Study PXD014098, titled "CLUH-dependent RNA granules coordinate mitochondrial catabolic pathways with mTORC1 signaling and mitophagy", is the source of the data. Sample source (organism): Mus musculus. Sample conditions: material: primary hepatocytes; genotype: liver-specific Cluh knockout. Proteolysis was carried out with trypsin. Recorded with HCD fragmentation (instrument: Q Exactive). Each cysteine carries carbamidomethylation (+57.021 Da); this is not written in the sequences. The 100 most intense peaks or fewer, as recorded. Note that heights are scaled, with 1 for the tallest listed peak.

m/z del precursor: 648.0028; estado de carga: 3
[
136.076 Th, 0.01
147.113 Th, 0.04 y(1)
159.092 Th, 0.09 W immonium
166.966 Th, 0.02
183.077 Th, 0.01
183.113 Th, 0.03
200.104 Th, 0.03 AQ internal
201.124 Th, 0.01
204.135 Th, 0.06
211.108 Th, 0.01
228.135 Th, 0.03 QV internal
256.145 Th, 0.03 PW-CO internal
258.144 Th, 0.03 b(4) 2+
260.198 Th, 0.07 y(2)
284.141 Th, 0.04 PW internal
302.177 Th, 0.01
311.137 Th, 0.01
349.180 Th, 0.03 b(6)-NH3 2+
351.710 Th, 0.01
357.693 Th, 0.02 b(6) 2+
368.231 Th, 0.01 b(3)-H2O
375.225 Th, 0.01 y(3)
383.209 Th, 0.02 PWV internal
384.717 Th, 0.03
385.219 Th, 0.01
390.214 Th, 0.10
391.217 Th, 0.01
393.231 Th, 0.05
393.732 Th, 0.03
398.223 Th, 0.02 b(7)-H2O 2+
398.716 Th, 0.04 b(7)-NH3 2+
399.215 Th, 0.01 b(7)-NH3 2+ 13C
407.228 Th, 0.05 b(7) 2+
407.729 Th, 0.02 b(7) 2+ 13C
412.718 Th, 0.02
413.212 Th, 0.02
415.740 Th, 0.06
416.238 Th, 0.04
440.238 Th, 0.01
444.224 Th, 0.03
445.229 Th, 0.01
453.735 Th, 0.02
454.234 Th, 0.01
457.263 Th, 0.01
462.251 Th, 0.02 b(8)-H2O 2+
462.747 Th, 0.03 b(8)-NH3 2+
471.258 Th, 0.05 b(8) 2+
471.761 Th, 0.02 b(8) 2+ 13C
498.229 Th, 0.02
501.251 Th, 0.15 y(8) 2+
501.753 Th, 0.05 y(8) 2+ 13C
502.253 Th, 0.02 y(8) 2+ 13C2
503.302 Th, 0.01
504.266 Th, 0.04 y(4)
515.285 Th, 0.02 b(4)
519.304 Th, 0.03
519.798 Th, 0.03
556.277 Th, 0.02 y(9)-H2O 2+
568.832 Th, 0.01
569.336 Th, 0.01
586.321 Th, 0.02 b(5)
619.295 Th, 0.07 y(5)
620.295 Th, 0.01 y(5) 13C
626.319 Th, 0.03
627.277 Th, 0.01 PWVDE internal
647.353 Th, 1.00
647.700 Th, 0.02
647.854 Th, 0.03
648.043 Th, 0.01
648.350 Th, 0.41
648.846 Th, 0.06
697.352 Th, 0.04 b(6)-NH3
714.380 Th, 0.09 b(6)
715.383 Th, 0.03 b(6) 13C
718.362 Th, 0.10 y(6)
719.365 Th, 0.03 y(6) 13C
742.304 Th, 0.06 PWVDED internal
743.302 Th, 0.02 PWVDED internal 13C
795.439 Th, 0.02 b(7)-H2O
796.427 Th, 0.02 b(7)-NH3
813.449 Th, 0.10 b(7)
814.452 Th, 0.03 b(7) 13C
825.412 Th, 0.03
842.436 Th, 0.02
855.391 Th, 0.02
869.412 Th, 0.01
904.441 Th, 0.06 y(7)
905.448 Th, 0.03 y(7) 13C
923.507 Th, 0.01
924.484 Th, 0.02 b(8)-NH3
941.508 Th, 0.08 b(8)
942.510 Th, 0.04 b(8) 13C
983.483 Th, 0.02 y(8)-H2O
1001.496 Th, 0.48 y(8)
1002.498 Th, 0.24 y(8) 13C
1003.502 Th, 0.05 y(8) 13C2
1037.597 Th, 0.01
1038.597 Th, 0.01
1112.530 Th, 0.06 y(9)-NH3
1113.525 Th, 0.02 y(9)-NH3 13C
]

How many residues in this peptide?
The peptide has 16 residues.

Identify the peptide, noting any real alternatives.
KKEEAQVQPWVDEDLK
Confidence: 0.99